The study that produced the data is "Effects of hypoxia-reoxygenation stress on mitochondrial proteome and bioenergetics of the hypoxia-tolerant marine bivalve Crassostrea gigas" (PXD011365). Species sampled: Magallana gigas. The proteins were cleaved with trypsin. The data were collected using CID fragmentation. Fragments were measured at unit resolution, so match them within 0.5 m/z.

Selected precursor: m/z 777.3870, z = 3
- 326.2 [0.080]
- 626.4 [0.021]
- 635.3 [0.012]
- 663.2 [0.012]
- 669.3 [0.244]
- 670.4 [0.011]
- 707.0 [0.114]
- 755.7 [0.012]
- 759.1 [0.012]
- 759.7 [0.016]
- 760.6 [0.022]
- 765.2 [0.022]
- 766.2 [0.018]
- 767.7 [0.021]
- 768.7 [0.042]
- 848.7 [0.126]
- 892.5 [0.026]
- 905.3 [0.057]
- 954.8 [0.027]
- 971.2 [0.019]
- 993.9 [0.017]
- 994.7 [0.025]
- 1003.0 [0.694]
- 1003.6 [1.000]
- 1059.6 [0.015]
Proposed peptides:
- DPIPVLPTVHYNM[+15.9949]GGTPTNYK	high
Modified residues: oxidation on M13; Explained intensity: 50%; Bond coverage: 5 of 20; Neutral mass: 2329.139 Da
Assigned peaks: 326.2 b3 | 669.3 y18^3 | 707.0 y19^3 | 848.7 y15^2 | 905.3 y16^2 | 954.8 y17^2 | 1003.0 y18^2